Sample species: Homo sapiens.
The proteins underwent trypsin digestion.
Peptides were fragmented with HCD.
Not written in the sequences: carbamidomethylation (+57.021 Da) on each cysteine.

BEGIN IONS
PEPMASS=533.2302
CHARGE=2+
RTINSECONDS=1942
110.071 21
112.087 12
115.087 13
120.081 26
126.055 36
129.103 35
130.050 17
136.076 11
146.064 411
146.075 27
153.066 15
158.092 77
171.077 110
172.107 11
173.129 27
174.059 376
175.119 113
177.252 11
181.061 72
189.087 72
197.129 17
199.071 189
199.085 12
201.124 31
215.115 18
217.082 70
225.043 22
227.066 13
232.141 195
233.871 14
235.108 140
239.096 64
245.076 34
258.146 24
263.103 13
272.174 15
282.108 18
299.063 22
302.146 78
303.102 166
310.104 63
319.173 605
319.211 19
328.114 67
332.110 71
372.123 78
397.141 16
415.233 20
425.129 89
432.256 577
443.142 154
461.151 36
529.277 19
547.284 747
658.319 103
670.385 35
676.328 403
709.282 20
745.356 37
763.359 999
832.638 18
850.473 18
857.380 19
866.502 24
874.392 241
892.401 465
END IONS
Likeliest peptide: [Acetyl]-MESEDLSGR [high, 99%]
Modifications: acetylation on the N-terminus | Formula: C41H68N12O19S | Theoretical neutral mass: 1064.4444 Da | Mass error: +1.3 ppm | Protein match: Dual specificity protein kinase TTK (TTK, P33981) | Measured neutral mass: 1064.446 Da | Order not shown by the fragments: none
Identified fragments: 112.087 = imm(R-NH3), 146.064 = a1, 158.092 = y1-NH3, 173.129 = internal LS-CO, 174.059 = b1, 175.119 = y1, 189.087 = internal ES-CO, 199.071 = internal ES-H2O, 201.124 = internal LS, 215.115 = y2-NH3, 217.082 = internal ES, 227.066 = internal ED-H2O, 232.141 = y2, 245.076 = internal ED, 258.146 = internal LSG, 302.146 = y3-NH3, 303.102 = b2, 319.173 = y3, 332.110 = internal SED, 372.123 = b3-H2O, 415.233 = y4-NH3, 432.256 = y4, 461.151 = internal ESED, 529.277 = y5-H2O, 547.284 = y5, 658.319 = y6-H2O, 676.328 = y6, 745.356 = y7-H2O, 763.359 = y7, 874.392 = y8-H2O, 892.401 = y8